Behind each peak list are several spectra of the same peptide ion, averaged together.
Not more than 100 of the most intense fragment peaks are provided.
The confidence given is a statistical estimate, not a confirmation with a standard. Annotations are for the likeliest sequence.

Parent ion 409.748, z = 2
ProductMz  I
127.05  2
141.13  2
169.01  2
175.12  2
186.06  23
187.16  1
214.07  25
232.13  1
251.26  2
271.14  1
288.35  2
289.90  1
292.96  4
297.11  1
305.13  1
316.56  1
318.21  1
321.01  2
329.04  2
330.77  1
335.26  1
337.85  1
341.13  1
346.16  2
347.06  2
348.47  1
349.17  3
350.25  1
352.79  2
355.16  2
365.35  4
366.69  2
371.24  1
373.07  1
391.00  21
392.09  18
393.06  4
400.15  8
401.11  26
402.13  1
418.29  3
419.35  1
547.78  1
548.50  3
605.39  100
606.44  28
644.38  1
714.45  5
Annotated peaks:
175.12	y1
548.50	y4
605.39	y5
352.79	y6++
214.07	b2
418.29	b4
400.15	b4-H2O
186.06	a2
419.35	b4 iso1
606.44	y5 iso1
Possible identities:
* NVGFLLR (confidence 99%)
PTMs: none
Calculated monoisotopic mass: 817.4810 Da
Matched intensity: 60%
Bond coverage: 5 of 6
Order not fixed by the main ion series: none

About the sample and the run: The specimen is from Plasmodium falciparum. Fragment ions were generated by CID. The fragment scans are low resolution (about ±0.5 m/z).